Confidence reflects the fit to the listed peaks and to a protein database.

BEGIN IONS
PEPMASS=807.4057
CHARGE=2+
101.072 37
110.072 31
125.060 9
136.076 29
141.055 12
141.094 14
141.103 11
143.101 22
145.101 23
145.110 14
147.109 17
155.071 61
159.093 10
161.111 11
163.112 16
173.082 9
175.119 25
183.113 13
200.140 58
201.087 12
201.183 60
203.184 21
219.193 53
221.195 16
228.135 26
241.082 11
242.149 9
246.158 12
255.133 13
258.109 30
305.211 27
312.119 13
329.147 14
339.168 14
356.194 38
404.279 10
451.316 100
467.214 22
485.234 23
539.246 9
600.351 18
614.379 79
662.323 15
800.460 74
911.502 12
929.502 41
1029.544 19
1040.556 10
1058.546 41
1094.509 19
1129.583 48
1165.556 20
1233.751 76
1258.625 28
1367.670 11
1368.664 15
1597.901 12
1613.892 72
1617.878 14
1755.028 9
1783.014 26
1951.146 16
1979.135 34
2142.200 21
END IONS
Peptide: NLQEAEEWYK[iTRAQ8plex]
Confidence: 0.99
PTMs: an iTRAQ 8-plex tag on K10; Chemical formula: C66[13C]7H108N17[15N]O23; Calculated mass: 1612.8040 Da; Mass error: -4.4 ppm; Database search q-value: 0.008; Residues whose order the peaks leave open: N1-L2
Matched peaks: y1 (451.316), y2 (614.379), y3 (800.460), a2 (200.140), y6 (1129.583), y4 (929.502), y5 (1058.546), b3 (356.194), Imm-Q (101.072), Imm-Y (136.076), y7 (1258.625), tag ion (305.211), b2 (228.135), b4 (485.234), y8-H2O (1368.664), b3-NH3 (339.168), internal QEA (329.147), Imm-W (159.093), b5-NH3 (539.246)

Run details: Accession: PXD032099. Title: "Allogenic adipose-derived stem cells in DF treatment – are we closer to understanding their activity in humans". Organism: Homo sapiens. Experimental condition: material: wound scraping; clinical group: neuropathic diabetic foot ulcer. The peptides result from digestion with trypsin. The experiment used Q Exactive as its mass spectrometer. Fragment m/z values are singly charged equivalents where a charge could be assigned, and as recorded otherwise.